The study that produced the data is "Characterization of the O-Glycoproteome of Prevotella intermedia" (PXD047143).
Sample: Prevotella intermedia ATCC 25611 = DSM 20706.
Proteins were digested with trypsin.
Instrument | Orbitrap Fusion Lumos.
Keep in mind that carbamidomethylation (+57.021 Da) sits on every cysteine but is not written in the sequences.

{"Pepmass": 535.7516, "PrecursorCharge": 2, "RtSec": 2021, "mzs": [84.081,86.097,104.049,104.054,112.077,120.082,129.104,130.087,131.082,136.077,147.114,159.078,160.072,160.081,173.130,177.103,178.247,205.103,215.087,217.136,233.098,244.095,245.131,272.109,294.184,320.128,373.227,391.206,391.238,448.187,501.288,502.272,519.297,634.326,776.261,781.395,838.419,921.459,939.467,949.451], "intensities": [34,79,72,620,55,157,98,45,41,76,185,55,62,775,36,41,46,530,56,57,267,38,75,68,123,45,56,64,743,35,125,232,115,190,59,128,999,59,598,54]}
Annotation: y1 = 147.114 | y2 = 294.184 | y3 = 391.238 | y4 = 519.297 | y5 = 634.326 | y6 = 781.395 | y6^2+ = 391.206 | y7 = 838.419 | y8 = 939.467 | b2 = 233.098 | y1-H2O = 129.104 | y1-NH3 = 130.087 | y3-H2O = 373.227 | y4-H2O = 501.288 | y4-NH3 = 502.272 | y8-H2O = 921.459 | b2-H2O = 215.087 | b3-H2O = 272.109 | a2 = 205.103 | internal TG-CO = 131.082 | internal TG = 159.078 | internal PF-CO = 217.136 | internal DQ = 244.095 | internal PF = 245.131 | internal GFD = 320.128 | internal GFDQ = 448.187 | imm(K-NH3) = 84.081 | imm(M) = 104.054 | imm(F) = 120.082
Shortlist:
1. MTGFDQPFK	99%
PTMs: none
Formula: C49H71N11O14S
Precursor mass error: -1.5 ppm
Intensity explained: 81%
Cleavages seen: 8 of 8
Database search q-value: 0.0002
Peptide ends: one end was not made by the enzyme
Order not shown by the fragments: none